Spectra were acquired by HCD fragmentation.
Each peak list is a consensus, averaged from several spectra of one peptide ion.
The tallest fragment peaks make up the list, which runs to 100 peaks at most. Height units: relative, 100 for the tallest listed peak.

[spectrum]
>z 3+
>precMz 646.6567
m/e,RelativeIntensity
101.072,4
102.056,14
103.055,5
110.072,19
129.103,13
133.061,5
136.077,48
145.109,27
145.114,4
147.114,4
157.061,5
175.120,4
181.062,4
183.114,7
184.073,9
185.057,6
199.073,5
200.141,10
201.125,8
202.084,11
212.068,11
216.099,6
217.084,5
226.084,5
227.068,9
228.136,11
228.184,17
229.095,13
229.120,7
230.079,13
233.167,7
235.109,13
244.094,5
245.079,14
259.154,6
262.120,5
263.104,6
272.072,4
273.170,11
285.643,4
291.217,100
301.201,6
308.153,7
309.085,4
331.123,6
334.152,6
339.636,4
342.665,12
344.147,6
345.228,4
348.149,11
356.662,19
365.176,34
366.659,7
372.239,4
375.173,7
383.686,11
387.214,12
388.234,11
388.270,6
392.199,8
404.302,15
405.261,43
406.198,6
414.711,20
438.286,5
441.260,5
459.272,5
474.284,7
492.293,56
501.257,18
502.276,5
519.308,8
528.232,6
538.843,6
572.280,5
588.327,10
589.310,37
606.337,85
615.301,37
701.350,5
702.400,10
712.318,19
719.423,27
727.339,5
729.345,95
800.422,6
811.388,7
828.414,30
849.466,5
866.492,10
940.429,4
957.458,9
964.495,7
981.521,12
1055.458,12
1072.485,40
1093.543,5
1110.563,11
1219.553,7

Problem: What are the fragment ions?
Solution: Imm-Q = 101.072, Imm-E = 102.056, intact tag = 145.109, int NS-H2O = 184.073, int LN-CO = 200.141, int VE-CO = 201.125, int NS = 202.084, int ED-CO = 217.084, int ED-H2O = 227.068, int LN = 228.136, int NN = 229.095, int VE = 229.120, int DF-CO = 235.109, int ED = 245.079, int DF = 263.104, b(1) = 273.170, y(1) = 291.217, int VED = 344.147, b(2) = 387.214, y(2)-NH3 = 388.234, y(2) = 405.261, y(3)-H2O = 474.284, y(3) = 492.293, b(3) = 501.257, y(4)-H2O = 588.327, y(4)-NH3 = 589.310, y(4) = 606.337, b(4) = 615.301, a(5) = 701.350, y(5)-NH3 = 702.400, b(5)-NH3 = 712.318, y(5) = 719.423, b(5) = 729.345, a(6) = 800.422, b(6)-NH3 = 811.388, b(6) = 828.414, y(6)-NH3 = 849.466, y(6) = 866.492, b(7)-NH3 = 940.429, b(7) = 957.458, y(7)-NH3 = 964.495, y(7) = 981.521, b(8)-NH3 = 1055.458, b(8) = 1072.485, y(8)-NH3 = 1093.543, y(8) = 1110.563, b(9) = 1219.553

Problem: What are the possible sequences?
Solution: (itraq4)-QNNNNVEDFLNSNK(itraq4)
P(correct): 0.99

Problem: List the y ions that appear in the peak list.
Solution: y1, y2, y3, y4, y5, y6, y7 and y8.

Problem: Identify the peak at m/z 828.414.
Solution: m/z 828.414 = b(6); the first 6 residues (QNNNNV), charge 1+.